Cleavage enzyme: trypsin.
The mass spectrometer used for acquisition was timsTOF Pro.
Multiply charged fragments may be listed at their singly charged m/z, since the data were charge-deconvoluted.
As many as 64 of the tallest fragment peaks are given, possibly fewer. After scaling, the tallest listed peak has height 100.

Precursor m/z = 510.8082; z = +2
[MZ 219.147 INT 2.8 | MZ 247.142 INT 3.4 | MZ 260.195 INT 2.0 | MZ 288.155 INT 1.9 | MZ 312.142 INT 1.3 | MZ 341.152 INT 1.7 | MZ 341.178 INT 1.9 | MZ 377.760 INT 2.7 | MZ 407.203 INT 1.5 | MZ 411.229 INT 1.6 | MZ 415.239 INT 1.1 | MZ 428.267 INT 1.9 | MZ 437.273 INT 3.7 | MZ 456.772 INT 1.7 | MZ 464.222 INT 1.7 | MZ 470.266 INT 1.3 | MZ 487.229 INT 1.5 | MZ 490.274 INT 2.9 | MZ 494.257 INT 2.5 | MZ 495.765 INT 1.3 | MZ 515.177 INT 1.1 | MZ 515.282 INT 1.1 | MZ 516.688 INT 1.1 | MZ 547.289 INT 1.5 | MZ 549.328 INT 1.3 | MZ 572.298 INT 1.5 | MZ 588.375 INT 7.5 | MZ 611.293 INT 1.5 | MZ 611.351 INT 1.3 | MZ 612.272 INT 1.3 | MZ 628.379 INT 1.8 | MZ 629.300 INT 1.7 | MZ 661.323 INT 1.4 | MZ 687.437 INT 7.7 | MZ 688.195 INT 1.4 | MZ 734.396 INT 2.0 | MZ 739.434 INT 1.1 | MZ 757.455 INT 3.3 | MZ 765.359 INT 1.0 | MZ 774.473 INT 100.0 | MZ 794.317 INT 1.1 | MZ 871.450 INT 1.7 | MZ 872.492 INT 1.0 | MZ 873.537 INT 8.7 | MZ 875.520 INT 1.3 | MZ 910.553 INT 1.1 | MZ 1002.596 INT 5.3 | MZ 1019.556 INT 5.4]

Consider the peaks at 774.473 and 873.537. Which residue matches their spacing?
The gap comes to 99.064. The residue that fits is valine (V), residue mass 99.068.

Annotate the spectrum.
219.15 [a2], 247.14 [b2], 260.20 [y2], 415.24 [b4-18], 428.27 [y7-18(2+)], 437.27 [y7(2+)], 515.28 [SVNK[+86.0368] internal], 547.29 [b5], 588.38 [y4], 687.44 [y5], 757.46 [y6-17], 774.47 [y6], 873.54 [y7]

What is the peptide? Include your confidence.
FVSVNK[+86.0368]LK (confidence 0.85); alternatively anything else (confidence 0.15)